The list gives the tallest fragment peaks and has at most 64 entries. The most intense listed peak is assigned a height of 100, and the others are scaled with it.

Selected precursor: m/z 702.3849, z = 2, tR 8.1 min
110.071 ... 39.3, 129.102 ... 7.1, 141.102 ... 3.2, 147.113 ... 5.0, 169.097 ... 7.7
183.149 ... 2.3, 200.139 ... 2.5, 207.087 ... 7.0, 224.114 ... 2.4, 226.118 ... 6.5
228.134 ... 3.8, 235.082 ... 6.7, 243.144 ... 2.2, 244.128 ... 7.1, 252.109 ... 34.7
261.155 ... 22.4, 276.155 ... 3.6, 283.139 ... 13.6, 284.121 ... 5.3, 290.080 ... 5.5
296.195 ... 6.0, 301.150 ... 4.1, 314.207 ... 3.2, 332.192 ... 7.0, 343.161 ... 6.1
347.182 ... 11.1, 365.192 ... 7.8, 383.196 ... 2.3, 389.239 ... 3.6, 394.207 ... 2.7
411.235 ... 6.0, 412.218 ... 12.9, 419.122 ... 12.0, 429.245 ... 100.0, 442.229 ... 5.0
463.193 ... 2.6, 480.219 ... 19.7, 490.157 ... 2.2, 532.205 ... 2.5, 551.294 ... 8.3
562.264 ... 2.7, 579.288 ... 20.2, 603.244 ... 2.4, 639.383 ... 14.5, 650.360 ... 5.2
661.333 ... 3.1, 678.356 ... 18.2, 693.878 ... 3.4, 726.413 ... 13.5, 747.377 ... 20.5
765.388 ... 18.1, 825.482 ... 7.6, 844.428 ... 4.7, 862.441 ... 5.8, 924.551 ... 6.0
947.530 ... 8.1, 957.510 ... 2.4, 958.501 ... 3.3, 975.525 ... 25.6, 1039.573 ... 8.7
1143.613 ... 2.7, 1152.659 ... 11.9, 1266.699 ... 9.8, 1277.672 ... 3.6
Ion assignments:
* 147.113 = y(1)+ +K
* 261.155 = y(2)+ +N
* 332.192 = y(3)+ +A
* 429.245 = y(4)+ +P
* 639.383 = y(6)+ +PI
* 726.413 = y(7)+ +S
* 825.482 = y(8)+ +V
* 924.551 = y(9)+ +V
* 1039.573 = y(10)+ +D
* 1152.659 = y(11)+ +L
* 1266.699 = y(12)+ +N
* 252.109 = b(2)+ +HN
* 365.192 = b(3)+ +L
* 480.219 = b(4)+ +D
* 579.288 = b(5)+ +V
* 678.356 = b(6)+ +V
* 765.388 = b(7)+ +S
* 383.196 = b(7)++
* 862.441 = b(8)+ +P
* 975.525 = b(9)+ +I
* 1143.613 = b(11)+ +PA
* 129.102 = y(1)-H2O+
* 243.144 = y(2)-H2O+
* 244.128 = y(2)-NH3+
* 411.235 = y(4)-H2O+
* 412.218 = y(4)-NH3+
* 235.082 = b(2)-NH3+
* 347.182 = b(3)-H2O+
* 463.193 = b(4)-NH3+
* 562.264 = b(5)-NH3+
* 661.333 = b(6)-NH3+
* 747.377 = b(7)-H2O+
* 844.428 = b(8)-H2O+
* 957.510 = b(9)-H2O+
* 958.501 = b(9)-NH3+
* 224.114 = a(2)+
* 551.294 = a(5)+
* 650.360 = a(6)+
* 947.530 = a(9)+
* 141.102 = internal PA-CO
* 169.097 = internal PA
* 200.139 = internal NL-CO
* 228.134 = internal NL
* 283.139 = internal PAN
* 343.161 = internal NLD
* 442.229 = internal NLDV
* 110.071 = H immonium
Suggested sequence: HNLDVVSPIPANK
P(correct): 99%
Alternative assignments: none
Chemical formula: C62H102N18O19
Precursor mass error: -1.2 ppm
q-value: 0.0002
Precursor neutral mass: 1402.755 Da

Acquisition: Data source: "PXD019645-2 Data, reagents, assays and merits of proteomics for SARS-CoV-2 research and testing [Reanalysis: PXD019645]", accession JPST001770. Enzyme: trypsin. Data acquired on Orbitrap Fusion Lumos.